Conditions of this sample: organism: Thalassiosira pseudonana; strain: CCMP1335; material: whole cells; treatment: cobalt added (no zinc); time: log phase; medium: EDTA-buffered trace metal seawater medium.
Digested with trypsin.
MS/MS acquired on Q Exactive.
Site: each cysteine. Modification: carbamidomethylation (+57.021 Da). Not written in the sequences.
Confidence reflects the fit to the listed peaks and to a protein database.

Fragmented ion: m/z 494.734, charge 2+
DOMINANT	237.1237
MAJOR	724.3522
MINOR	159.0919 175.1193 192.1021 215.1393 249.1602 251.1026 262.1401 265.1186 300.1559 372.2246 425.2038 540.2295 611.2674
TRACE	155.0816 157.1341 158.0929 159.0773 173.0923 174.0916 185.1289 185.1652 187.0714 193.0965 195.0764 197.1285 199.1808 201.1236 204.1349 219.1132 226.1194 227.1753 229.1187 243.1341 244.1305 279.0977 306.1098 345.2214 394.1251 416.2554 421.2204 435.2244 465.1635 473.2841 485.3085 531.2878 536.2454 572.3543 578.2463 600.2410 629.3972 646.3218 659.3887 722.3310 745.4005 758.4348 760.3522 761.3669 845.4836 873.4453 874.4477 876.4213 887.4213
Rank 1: TYLADYDK, very strong, 99%
Chemical formula: C45H65N9O16; Share of listed intensity explained: 66%; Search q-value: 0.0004; Protein: Geranylgeranyl diphosphate reductase, chloroplastic (THAPSDRAFT_10234, B8CDB3); Protein positions: 329-336; Neutral mass: 987.453 Da; Order taken from the database: D7-K8
Fragment assignments: {"y2 +DK": 262.1401, "y3 +Y": 425.2038, "y4 +D": 540.2295, "y5 +A": 611.2674, "y6 +L": 724.3522, "y7 +Y": 887.4213, "b2 +TY": 265.1186, "y2-18": 244.1305, "a2": 237.1237, "int. LA-28": 157.1341, "int. AD-28": 159.0773, "int. LA": 185.1289, "int. AD": 187.0714, "int. DY-28": 251.1026, "int. DY": 279.0977, "int. LAD": 300.1559, "int. DYD": 394.1251, "int. ADYD": 465.1635}